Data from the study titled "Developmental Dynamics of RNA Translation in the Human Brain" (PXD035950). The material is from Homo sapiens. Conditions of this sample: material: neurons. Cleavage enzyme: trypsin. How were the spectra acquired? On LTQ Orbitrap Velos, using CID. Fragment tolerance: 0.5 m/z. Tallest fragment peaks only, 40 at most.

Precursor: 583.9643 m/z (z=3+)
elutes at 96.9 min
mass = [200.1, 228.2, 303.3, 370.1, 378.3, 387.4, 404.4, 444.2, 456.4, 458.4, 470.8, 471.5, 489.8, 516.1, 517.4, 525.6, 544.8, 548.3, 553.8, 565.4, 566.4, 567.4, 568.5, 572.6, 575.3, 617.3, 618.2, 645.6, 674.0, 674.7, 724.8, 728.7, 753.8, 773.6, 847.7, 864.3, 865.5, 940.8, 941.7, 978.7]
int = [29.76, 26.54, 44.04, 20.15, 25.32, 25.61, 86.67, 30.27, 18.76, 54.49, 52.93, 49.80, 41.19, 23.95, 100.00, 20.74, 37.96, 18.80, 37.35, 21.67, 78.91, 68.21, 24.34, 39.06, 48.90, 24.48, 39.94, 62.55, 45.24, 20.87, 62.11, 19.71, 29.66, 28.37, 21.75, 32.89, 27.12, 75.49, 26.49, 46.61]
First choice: TNEIQDYLQQLTGAR
Posterior probability: 0.99
Competing matches: nothing close
Mods: none | Monoisotopic mass: 1748.8693 Da | Precursor error: +1.0 ppm | Protein match: Glutaredoxin-1 (GLRX, P35754) | Species: Homo sapiens | Neutral mass: 1748.871 Da | Specificity: one end was not made by the enzyme | Order not fixed by the main ion series: T1-I4, Q5-D6, G13-R15
Peak annotations: 228.2 [y_2-H2O]; 303.3 [y_3]; 387.4 [y_7(2+) or y_4-NH3]; 404.4 [y_4]; 444.2 [y_8(2+)]; 458.4 [b_4]; 517.4 [y_5]; 525.6 [y_9(2+)]; 617.3 [b_10(2+)]; 645.6 [y_6]; 674.0 [b_11(2+)]; 724.8 [b_12(2+)]; 773.6 [y_7]